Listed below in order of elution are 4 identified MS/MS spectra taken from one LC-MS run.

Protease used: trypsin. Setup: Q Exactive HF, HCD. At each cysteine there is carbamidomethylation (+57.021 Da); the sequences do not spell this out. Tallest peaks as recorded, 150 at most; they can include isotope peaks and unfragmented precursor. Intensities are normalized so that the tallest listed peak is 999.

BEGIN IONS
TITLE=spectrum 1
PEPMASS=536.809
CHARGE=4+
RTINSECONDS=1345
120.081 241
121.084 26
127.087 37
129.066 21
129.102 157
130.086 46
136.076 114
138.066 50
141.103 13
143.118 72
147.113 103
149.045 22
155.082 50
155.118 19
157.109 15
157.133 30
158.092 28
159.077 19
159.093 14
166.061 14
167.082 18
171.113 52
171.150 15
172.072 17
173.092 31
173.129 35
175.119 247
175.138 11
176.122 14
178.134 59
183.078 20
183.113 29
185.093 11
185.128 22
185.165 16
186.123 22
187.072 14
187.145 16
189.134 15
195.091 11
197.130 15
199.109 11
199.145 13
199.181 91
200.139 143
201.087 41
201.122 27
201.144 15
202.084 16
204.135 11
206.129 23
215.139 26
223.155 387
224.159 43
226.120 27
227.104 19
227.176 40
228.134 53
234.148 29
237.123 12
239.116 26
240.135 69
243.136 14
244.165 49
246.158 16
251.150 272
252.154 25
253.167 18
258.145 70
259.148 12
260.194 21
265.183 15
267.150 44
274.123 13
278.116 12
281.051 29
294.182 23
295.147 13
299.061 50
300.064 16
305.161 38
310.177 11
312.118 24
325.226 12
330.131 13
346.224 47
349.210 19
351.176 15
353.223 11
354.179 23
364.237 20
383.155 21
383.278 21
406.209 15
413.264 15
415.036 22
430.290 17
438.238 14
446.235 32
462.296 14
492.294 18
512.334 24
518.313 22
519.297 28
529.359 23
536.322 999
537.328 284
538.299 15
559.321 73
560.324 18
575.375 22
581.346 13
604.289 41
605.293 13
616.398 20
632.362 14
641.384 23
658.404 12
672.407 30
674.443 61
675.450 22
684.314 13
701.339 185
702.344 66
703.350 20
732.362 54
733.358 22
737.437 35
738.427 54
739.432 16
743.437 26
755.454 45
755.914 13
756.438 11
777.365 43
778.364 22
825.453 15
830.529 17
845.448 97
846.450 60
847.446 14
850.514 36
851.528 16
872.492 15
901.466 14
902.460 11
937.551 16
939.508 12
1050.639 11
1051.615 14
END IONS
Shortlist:
1. HLLLRPQEISNSPEVVRR via the M+1 peak, probability 90%
Bonds covered: 9 of 17
Measured neutral mass: 2143.207 Da (M+1 peak)
Labelled peaks: 175.119 y1 +R | 430.290 y3 +VR | 529.359 y4 +V | 265.183 y4++ | 658.404 y5 +E | 755.454 y6 +P | 755.914 y13++ | 251.150 b2 +HL | 364.237 b3 +L | 244.165 b6+++ +LRP | 157.109 y1-H2O | 158.092 y1-NH3 | 413.264 y3-NH3 | 512.334 y4-NH3 | 641.384 y5-NH3 | 737.437 y6-H2O | 738.427 y6-NH3 | 825.453 y7-NH3 | 939.508 y8-NH3 | 346.224 b3-H2O | 616.398 b5-NH3 | 223.155 a2 | 383.278 internal LLR | 581.346 internal PEVVR | 176.122 y1 isotope | 224.159 a2 isotope | 252.154 b2 isotope | 739.432 y6-NH3 isotope

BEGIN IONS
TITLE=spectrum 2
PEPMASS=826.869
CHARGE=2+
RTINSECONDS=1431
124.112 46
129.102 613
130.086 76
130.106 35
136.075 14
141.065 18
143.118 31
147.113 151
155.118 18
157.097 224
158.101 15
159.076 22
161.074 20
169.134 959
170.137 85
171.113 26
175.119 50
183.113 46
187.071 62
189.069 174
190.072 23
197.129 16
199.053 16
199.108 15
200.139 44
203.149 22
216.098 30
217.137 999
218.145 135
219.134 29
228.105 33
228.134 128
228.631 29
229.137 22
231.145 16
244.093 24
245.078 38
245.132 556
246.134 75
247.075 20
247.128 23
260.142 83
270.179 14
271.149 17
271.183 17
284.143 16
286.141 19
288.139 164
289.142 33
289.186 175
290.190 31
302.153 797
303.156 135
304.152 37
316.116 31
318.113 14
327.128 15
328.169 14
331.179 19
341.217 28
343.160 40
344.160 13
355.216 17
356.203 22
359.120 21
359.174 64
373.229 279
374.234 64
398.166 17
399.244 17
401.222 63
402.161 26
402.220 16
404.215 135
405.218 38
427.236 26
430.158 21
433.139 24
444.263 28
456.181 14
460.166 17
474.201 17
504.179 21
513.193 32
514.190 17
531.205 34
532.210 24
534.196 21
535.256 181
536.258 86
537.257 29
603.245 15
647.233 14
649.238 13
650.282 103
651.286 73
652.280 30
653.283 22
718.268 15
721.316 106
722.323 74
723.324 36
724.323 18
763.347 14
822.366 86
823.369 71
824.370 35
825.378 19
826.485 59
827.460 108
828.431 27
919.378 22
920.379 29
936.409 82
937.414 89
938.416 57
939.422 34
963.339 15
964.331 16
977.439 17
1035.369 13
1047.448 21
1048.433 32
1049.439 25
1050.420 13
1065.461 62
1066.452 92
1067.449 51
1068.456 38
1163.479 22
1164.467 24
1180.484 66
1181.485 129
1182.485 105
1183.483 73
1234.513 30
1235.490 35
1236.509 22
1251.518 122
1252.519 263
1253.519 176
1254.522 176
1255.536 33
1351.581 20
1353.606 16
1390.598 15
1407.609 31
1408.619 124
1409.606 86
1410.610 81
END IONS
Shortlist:
1. IMGVADENTADMDAAK via the M+1 peak, probability 99%
Bonds covered: 13 of 15
Measured neutral mass: 1651.723 Da (M+1 peak)
Labelled peaks: 147.113 y1 +K | 289.186 y3 +AA | 404.215 y4 +D | 535.256 y5 +M | 650.282 y6 +D | 721.316 y7 +A | 822.366 y8 +T | 936.409 y9 +N | 1065.461 y10 +E | 1180.484 y11 +D | 1251.518 y12 +A | 1407.609 y14 +GV | 245.132 b2 +IM | 302.153 b3 +G | 401.222 b4 +V | 129.102 y1-H2O | 130.086 y1-NH3 | 200.139 y2-H2O | 919.378 y9-NH3 | 1047.448 y10-H2O | 1048.433 y10-NH3 | 284.143 b3-H2O | 217.137 a2 | 373.229 a4 | 143.118 internal VA-CO | 157.097 internal GV | 159.076 internal AD-CO | 161.074 internal MG-CO | 171.113 internal VA | 187.071 internal AD | 189.069 internal MG | 216.098 internal NT | 228.134 internal GVA | 244.093 internal EN | 245.078 internal DE | 247.075 internal DM | 286.141 internal VAD | 288.139 internal MGV | 316.116 internal ADE | 318.113 internal ADM | 343.160 internal GVAD | 359.120 internal DEN | 359.174 internal MGVA | 402.161 internal NTAD | 430.158 internal ADEN | 433.139 internal ADMD | 460.166 internal DENT | 130.106 y1-H2O isotope | 158.101 internal GV isotope | 190.072 internal MG isotope | 229.137 internal GVA isotope | 246.134 b2 isotope | 289.142 internal MGV isotope | 290.190 y3 isotope | 303.156 b3 isotope | 344.160 internal GVAD isotope | 374.234 a4 isotope | 405.218 y4 isotope | 536.258 y5 isotope | 537.257 y5 2nd isotope | 651.286 y6 isotope | 722.323 y7 isotope | 723.324 y7 2nd isotope | 724.323 y7 3rd isotope | 823.369 y8 isotope | 824.370 y8 2nd isotope | 825.378 y8 3rd isotope | 920.379 y9-NH3 isotope | 937.414 y9 isotope | 938.416 y9 2nd isotope | 939.422 y9 3rd isotope | 1049.439 y10-NH3 isotope | 1181.485 y11 isotope | 1182.485 y11 2nd isotope | 1183.483 y11 3rd isotope | 1252.519 y12 isotope | 1253.519 y12 2nd isotope | 1254.522 y12 3rd isotope | 1408.619 y14 isotope

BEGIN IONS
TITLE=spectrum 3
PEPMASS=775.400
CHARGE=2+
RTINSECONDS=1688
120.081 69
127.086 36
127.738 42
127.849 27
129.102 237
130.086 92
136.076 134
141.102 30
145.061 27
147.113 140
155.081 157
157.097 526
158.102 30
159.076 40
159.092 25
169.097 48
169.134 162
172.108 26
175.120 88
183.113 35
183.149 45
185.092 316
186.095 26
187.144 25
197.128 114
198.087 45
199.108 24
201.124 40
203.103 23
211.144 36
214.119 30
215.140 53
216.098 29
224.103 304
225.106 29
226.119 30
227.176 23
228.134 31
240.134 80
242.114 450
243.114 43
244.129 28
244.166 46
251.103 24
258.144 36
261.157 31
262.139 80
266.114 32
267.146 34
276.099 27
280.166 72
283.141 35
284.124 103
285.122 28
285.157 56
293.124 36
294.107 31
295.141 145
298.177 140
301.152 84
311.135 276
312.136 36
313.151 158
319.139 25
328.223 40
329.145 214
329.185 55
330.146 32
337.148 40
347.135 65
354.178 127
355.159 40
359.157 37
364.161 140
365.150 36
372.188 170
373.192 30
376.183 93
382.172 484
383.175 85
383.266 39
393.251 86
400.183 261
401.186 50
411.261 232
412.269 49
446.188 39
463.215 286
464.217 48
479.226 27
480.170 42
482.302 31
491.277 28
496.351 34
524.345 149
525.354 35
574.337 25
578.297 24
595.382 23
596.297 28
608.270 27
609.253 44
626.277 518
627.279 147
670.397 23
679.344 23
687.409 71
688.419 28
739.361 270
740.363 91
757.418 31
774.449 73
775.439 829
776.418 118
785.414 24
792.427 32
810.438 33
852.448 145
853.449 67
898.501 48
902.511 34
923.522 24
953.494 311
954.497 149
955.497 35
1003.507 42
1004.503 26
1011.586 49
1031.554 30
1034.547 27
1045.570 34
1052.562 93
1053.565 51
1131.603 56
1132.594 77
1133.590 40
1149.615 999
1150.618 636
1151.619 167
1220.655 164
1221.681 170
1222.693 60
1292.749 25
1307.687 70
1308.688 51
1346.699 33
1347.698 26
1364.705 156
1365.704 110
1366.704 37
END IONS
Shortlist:
1. SPGSAPVTLIYSNDK via the M+1 peak, probability 99%
Bonds covered: 13 of 14
Source protein: Ig-like domain-containing protein (A0A8V1A3B5)
Protein positions: 81-95
Measured neutral mass: 1548.785 Da (M+1 peak)
Labelled peaks: 147.113 y1 +K | 262.139 y2 +D | 376.183 y3 +N | 463.215 y4 +S | 626.277 y5 +Y | 739.361 y6 +I | 852.448 y7 +L | 953.494 y8 +T | 1052.562 y9 +V | 1149.615 y10 +P | 1220.655 y11 +A | 1307.687 y12 +S | 1364.705 y13 +G | 185.092 b2 +SP | 242.114 b3 +G | 329.145 b4 +S | 400.183 b5 +A | 810.438 b9 | 923.522 b10 +I | 129.102 y1-H2O | 130.086 y1-NH3 | 244.129 y2-H2O | 359.157 y3-NH3 | 446.188 y4-NH3 | 608.270 y5-H2O | 609.253 y5-NH3 | 1034.547 y9-H2O | 1131.603 y10-H2O | 1132.594 y10-NH3 | 1346.699 y13-H2O | 224.103 b3-H2O | 311.135 b4-H2O | 382.172 b5-H2O | 479.226 b6-H2O | 578.297 b7-H2O | 679.344 b8-H2O | 792.427 b9-H2O | 157.097 a2 | 214.119 a3 | 301.152 a4 | 372.188 a5 | 127.086 internal PG-CO | 141.102 internal AP-CO | 145.061 internal GS | 155.081 internal PG | 159.076 internal SA | 169.097 internal AP | 169.134 internal PV-CO | 183.113 internal VT-H2O | 187.144 internal TL-CO | 197.128 internal PV | 198.087 internal GSA-H2O | 201.124 internal VT | 215.140 internal TL | 216.098 internal GSA | 227.176 internal LI | 251.103 internal YS | 280.166 internal PVT-H2O | 298.177 internal PVT | 313.151 internal PGSA | 328.223 internal TLI | 411.261 internal PVTL | 480.170 internal YSND | 524.345 internal PVTLI | 687.409 internal PVTLIY | 136.076 Y immonium | 158.102 a2 isotope | 186.095 b2 isotope | 225.106 b3-H2O isotope | 312.136 b4-H2O isotope | 330.146 b4 isotope | 373.192 a5 isotope | 383.175 b5-H2O isotope | 401.186 b5 isotope | 412.269 internal PVTL isotope | 464.217 y4 isotope | 525.354 internal PVTLI isotope | 627.279 y5 isotope | 688.419 internal PVTLIY isotope | 740.363 y6 isotope | 853.449 y7 isotope | 954.497 y8 isotope | 955.497 y8 2nd isotope | 1053.565 y9 isotope | 1133.590 y10-NH3 isotope | 1150.618 y10 isotope | 1151.619 y10 2nd isotope | 1308.688 y12 isotope | 1347.698 y13-H2O isotope | 1365.704 y13 isotope | 1366.704 y13 2nd isotope

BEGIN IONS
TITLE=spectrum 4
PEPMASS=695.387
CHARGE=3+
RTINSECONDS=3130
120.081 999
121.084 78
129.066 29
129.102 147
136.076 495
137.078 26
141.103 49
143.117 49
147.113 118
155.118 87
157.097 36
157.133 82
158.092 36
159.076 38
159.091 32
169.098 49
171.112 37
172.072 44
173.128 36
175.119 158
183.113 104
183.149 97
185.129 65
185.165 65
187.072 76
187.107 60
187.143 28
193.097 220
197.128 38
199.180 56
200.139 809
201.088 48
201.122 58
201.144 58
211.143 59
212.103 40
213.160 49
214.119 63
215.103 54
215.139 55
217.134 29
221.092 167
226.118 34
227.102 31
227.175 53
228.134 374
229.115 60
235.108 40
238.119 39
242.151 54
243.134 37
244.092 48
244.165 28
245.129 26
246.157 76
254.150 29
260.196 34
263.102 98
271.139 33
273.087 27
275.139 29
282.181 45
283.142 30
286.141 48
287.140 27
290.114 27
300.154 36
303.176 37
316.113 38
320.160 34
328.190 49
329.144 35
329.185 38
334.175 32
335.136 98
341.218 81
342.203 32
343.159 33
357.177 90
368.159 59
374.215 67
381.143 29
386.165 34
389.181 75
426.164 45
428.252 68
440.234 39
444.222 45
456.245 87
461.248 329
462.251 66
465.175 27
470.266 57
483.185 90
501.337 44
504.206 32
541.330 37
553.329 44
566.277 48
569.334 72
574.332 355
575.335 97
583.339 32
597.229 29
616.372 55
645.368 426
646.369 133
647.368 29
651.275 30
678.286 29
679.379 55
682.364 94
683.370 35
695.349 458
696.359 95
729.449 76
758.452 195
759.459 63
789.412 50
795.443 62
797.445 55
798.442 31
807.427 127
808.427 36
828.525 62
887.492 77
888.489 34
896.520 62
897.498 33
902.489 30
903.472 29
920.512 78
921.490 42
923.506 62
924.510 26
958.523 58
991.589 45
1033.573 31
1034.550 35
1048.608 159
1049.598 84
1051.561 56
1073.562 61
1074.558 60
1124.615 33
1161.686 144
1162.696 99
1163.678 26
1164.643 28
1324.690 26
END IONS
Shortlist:
1. PPEELLQILQQIELHAGR, probability 90%
Bonds covered: 12 of 17
Measured neutral mass: 2083.139 Da
Labelled peaks: 175.119 y1 +R | 303.176 y3 +AG | 440.234 y4 +H | 553.329 y5 +L | 682.364 y6 +E | 795.443 y7 +I | 923.506 y8 +Q | 1051.561 y9 +Q | 1164.643 y10 +L | 566.277 b5 | 679.379 b6 +L | 807.427 b7 +Q | 920.512 b8 +I | 1033.573 b9 +L | 158.092 y1-NH3 | 1034.550 y9-NH3 | 789.412 b7-H2O | 902.489 b8-H2O | 903.472 b8-NH3 | 683.370 y6 isotope | 808.427 b7 isotope | 924.510 y8 isotope